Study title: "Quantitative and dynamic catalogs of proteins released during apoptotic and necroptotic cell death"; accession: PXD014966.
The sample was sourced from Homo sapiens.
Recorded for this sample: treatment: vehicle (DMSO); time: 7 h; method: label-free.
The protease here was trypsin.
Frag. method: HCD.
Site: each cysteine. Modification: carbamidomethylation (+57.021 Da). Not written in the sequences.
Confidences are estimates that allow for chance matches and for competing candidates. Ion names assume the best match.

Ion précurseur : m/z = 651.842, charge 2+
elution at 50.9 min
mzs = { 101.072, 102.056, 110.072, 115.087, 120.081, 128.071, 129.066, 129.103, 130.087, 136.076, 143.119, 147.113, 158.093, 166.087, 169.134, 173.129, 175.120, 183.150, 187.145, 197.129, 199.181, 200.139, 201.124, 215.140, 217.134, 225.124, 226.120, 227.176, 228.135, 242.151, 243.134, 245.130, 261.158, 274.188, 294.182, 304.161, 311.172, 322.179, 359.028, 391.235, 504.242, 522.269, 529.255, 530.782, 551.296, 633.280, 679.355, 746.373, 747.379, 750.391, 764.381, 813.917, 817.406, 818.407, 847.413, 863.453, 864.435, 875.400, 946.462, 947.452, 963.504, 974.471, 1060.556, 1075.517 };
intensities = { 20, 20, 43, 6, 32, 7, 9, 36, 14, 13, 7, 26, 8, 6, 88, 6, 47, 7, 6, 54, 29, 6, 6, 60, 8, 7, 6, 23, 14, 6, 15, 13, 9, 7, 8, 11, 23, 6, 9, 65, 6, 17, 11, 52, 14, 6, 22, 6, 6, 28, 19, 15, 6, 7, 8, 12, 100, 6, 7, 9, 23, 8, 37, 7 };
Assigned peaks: 175.120 y1 +R | 274.188 y2 +V | 551.296 y4 +NY | 679.355 y5 +Q | 750.391 y6 +A | 864.435 y7 +N | 963.504 y8 +V | 1060.556 y9 +P | 530.782 y9^2 | 243.134 b2 +EL | 158.093 y1-17 | 847.413 y7-17 | 522.269 y9-17^2 | 225.124 b2-18 | 322.179 b3-18 | 102.056 a1 | 215.140 a2 | 169.134 int(PV-28) | 197.129 int(PV) | 311.172 int(PVN) | 101.072 Imm-Q | 136.076 Imm-Y
Candidate: ELPVNAQNYVR, probability 0.99
Chemical formula: C57H91N17O18
Matched intensity: 55%
Backbone bonds with an ion: 8 of 10
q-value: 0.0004
Order not fixed by the main ion series: E1-L2, N8-Y9